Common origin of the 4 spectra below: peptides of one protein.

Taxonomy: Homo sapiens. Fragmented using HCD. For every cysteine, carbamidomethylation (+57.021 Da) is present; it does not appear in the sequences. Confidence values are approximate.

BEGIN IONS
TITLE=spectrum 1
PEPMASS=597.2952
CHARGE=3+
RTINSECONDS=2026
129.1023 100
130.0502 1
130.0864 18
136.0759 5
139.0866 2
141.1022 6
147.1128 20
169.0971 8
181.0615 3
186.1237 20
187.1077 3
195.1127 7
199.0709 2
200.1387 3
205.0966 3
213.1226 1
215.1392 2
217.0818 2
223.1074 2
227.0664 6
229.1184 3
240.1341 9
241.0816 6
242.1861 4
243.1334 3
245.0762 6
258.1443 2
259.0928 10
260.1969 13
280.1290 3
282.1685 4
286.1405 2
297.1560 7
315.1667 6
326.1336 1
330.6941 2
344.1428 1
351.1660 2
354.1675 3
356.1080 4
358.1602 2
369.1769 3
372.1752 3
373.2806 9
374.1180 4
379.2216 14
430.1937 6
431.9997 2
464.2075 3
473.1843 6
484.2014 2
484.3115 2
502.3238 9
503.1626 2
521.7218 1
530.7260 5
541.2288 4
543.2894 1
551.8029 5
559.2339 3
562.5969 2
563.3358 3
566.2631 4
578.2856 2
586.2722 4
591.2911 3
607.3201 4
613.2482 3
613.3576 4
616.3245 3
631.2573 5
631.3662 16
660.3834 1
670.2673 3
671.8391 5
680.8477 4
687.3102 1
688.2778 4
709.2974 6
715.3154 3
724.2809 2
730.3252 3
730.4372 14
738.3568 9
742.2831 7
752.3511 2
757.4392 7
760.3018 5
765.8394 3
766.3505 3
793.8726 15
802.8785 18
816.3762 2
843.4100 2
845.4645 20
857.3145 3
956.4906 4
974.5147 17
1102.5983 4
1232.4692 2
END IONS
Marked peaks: y1 147.1128 | y2 260.1969 | y3 373.2806 | y4 502.3238 | y5 631.3662 | y6 730.4372 | y7 845.4645 | y9 1102.5983 | y9^2+ 551.8029 | y10^2+ 616.3245 | y11^2+ 680.8477 | y12^2+ 738.3568 | y13^2+ 802.8785 | y14^3+ 578.2856 | b2 186.1237 | b3 315.1667 | b4 430.1937 | b5 559.2339 | b6 688.2778 | b7 816.3762 | b9^2+ 530.7260 | b12^2+ 709.2974 | b13^2+ 765.8394 | y1-18 129.1023 | y1-17 130.0864 | y2-18 242.1861 | y4-18 484.3115 | y5-18 613.3576 | y8-18 956.4906 | y9-17^2+ 543.2894 | y10-18^2+ 607.3201 | y11-18^2+ 671.8391 | y13-18^2+ 793.8726 | b2-17 169.0971 | b3-18 297.1560 | b5-18 541.2288 | b6-18 670.2673 | b8-18^2+ 464.2075 | b9-18^2+ 521.7218 | precursor-18^3+ 591.2911 | int EL-28 215.1392 | int ED-28 217.0818 | int ED-18 227.0664 | int VE 229.1184 | int KE-18 240.1341 | int EE-18 241.0816 | int EL 243.1334 | int ED 245.0762 | int KE 258.1443 | int EE 259.0928 | int EDV-18 326.1336 | int EDV 344.1428 | int EEL-18 354.1675 | int EDE-18 356.1080 | int VEE 358.1602 | int EEL 372.1752 | int EDE 374.1180 | int EDVE 473.1843 | int EDEE 503.1626
Call: GKEDEEKEDVEELLK [almost certain, 99%]

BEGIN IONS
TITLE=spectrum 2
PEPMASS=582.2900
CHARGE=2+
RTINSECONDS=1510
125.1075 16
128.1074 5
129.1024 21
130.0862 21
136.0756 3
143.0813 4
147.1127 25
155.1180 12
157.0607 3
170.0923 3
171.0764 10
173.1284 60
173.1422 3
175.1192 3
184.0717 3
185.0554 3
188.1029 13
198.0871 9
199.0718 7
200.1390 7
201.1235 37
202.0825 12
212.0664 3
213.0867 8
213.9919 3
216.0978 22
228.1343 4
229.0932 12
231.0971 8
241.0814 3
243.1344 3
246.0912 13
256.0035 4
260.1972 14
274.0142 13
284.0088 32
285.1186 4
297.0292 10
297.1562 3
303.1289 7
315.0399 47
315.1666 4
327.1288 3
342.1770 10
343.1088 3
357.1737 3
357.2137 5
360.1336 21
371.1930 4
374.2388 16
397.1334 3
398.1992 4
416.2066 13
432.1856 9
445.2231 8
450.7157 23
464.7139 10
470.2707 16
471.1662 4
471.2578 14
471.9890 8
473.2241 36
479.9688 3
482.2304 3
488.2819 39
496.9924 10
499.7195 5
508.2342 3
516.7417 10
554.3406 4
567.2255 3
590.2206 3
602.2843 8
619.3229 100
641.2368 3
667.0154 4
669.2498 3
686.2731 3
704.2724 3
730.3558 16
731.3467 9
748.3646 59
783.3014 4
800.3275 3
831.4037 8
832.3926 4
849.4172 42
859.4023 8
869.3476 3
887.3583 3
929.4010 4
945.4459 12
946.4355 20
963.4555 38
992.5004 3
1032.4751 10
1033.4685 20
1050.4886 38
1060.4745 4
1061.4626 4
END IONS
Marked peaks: y1 147.1127 | y2 260.1972 | y3 374.2388 | y4 488.2819 | y5 619.3229 | y6 748.3646 | y7 849.4172 | y8 963.4555 | y8^2+ 482.2304 | y9 1050.4886 | b2 201.1235 | b3 315.1666 | y1-18 129.1024 | y1-17 130.0862 | y3-17 357.2137 | y4-18 470.2707 | y4-17 471.2578 | y6-18 730.3558 | y6-17 731.3467 | y7-18 831.4037 | y7-17 832.3926 | y8-18 945.4459 | y8-17 946.4355 | y8-18^2+ 473.2241 | y9-18 1032.4751 | y9-17 1033.4685 | y9-18^2+ 516.7417 | b3-18 297.1562 | b4-18 398.1992 | b8-17 887.3583 | a2 173.1284 | int SN-18 184.0717 | int NT-28 188.1029 | int NT-18 198.0871 | int NI-28 200.1390 | int SN 202.0825 | int TE-18 213.0867 | int NT 216.0978 | int NI 228.1343 | int NN 229.0932 | int TE 231.0971 | int MN 246.0912 | int SNT-18 285.1186 | int SNT 303.1289 | int NNI 342.1770 | int MNN 360.1336
Call: LSNTEMNNIK [almost certain, 99%]

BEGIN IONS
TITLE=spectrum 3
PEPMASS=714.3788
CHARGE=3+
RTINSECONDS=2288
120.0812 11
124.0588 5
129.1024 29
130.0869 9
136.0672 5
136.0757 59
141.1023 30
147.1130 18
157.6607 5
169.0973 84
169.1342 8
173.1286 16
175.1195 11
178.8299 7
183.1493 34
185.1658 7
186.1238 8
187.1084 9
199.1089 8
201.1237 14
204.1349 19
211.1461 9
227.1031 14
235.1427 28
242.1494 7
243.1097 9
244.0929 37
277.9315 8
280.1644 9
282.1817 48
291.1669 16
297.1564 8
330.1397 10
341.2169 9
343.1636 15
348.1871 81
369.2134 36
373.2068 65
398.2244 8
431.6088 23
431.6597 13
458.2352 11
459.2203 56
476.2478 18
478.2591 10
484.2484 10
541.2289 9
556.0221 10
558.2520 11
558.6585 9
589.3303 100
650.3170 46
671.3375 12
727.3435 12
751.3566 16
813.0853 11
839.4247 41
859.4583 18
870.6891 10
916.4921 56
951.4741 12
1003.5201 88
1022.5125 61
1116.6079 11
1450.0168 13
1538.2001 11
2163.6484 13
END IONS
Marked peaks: y1 147.1130 | y2 204.1349 | y3 291.1669 | y4 348.1871 | y5 476.2478 | y6 589.3303 | y9 859.4583 | y10 916.4921 | y11 1003.5201 | y12 1116.6079 | b2 201.1237 | b5 558.2520 | b6 671.3375 | y1-18 129.1024 | y1-17 130.0869 | y2-18 186.1238 | y2-17 187.1084 | y5-18 458.2352 | y5-17 459.2203 | b5-17 541.2289 | b8-18 839.4247 | a2 173.1286 | int PA-28 141.1023 | int PA 169.0973 | int IQ 242.1494 | int QN 243.1097 | int DQ 244.0929 | int PAI 282.1817 | int QGSG 330.1397 | int VIQ 341.2169 | int PAIS 369.2134
Call: LSDQNLSVPAISGGNVIQGSGK [almost certain, 99%]

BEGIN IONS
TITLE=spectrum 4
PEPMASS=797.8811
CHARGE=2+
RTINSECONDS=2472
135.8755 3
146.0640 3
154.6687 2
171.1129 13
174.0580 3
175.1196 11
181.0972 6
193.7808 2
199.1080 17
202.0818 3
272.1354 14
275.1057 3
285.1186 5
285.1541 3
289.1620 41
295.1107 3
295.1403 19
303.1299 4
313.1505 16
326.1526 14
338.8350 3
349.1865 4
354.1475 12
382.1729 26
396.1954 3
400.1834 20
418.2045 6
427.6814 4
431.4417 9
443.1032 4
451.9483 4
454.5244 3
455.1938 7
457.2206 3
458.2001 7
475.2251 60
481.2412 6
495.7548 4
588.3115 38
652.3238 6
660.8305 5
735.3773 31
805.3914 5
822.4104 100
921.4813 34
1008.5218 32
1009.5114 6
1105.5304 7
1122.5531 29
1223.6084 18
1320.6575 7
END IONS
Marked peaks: y1 175.1196 | y2 289.1620 | y3 418.2045 | y4 475.2251 | y5 588.3115 | y6 735.3773 | y7 822.4104 | y8 921.4813 | y9 1008.5218 | y10 1122.5531 | y11 1223.6084 | y12 1320.6575 | y12^2+ 660.8305 | b1 174.0580 | b2 275.1057 | y2-17 272.1354 | y4-18 457.2206 | y4-17 458.2001 | y7-17 805.3914 | y9-18^2+ 495.7548 | y10-17 1105.5304 | y12-17^2+ 652.3238 | b3-18 354.1475 | b4-18 455.1938 | a1 146.0640 | int LG 171.1129 | int TP-18 181.0972 | int TP 199.1080 | int NS 202.0818 | int TNS-18 285.1186 | int PTN-18 295.1403 | int TNS 303.1299 | int PTN 313.1505 | int PTNS 400.1834
Call: [+42.0106]-MTPTNSVSFLGENR [almost certain, 99%]

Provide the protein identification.
Aprataxin and PNK-like factor (APLF, Q8IW19).

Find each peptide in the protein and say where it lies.
MTPTNSVSFLGENR (157-170), LSDQNLSVPAISGGNVIQGSGK (195-216), LSNTEMNNIK (279-288), GKEDEEKEDVEELLK (488-502).

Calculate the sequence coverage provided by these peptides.
covered=61; length=511 residues; coverage=12%